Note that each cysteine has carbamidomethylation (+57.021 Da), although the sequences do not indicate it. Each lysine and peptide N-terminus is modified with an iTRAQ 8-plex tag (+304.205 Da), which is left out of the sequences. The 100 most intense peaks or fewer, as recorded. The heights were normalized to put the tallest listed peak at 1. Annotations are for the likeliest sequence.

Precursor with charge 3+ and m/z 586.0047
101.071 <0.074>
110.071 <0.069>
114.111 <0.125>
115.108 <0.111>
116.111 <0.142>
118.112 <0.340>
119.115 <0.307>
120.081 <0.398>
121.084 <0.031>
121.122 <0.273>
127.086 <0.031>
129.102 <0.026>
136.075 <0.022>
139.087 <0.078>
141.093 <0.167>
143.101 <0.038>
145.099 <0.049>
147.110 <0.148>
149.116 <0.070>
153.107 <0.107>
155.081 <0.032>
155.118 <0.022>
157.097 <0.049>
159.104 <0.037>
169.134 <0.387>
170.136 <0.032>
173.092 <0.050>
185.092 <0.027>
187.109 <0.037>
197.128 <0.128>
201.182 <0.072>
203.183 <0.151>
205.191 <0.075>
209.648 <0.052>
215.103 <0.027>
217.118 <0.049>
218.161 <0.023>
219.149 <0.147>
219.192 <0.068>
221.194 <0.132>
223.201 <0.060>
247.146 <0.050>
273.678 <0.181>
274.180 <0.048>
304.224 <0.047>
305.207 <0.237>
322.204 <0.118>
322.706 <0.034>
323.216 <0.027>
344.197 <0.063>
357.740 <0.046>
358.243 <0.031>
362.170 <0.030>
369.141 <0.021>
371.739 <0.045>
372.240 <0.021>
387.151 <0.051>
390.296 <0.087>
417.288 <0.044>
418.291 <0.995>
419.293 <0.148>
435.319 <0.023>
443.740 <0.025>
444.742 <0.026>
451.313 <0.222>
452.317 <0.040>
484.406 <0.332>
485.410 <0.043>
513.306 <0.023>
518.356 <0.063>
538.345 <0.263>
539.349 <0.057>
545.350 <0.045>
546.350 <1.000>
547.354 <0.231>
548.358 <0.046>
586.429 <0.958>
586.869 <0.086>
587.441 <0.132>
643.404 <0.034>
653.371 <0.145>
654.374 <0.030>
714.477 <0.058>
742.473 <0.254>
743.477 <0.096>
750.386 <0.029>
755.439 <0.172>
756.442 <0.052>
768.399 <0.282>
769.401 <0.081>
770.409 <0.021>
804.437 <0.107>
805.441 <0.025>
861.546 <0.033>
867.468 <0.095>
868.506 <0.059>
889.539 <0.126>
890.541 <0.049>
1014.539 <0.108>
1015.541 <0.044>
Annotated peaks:
mz,ion
451.31,y1 +K
538.35,y2 +S
653.37,y3 +D
768.40,y4 +D
867.47,y5 +V
1014.54,y6 +F
418.29,b1 +L
546.35,b2 +Q
643.40,b3 +P
742.47,b4 +V
889.54,b5 +F
750.39,y4-H2O
390.30,a1
518.36,a2
714.48,a4
861.55,a5
169.13,int(PV-CO)
197.13,int(PV)
215.10,int(VD)
344.20,int(PVF)
362.17,int(FVD)
101.07,Q immonium
114.11,reporter
115.11,reporter
116.11,reporter
118.11,reporter
119.12,reporter
121.12,reporter
170.14,int(PV-CO) isotope
419.29,b1 isotope
452.32,y1 isotope
539.35,y2 isotope
547.35,b2 isotope
548.36,b2 2nd isotope
654.37,y3 isotope
743.48,b4 isotope
769.40,y4 isotope
770.41,y4 2nd isotope
890.54,b5 isotope
1015.54,y6 isotope
Candidates: {"LQPVFVDDSK": 0.99}
Modifications: only the fixed ones; Calculated monoisotopic mass: 1755.0028 Da; Bonds covered: 9 of 9; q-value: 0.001; From protein: glutamyl aminopeptidase (C7M84_011596, A0A3R7NYB6); Protein's organism: Penaeus vannamei; Neutral mass: 1754.992 Da; Peptide ends: one end was not made by the enzyme; Order not shown by the fragments: none

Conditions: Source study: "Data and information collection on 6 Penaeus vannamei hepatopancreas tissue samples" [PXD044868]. Biological source: Penaeus vannamei. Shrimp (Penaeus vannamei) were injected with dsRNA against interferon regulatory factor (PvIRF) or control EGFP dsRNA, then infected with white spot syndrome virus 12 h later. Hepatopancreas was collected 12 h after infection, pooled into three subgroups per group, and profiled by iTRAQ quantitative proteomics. Experimental condition: material: hepatopancreas; treatment: white spot syndrome virus infection; time: 12 h post infection. Digested with trypsin. Data were collected on Q Exactive HF.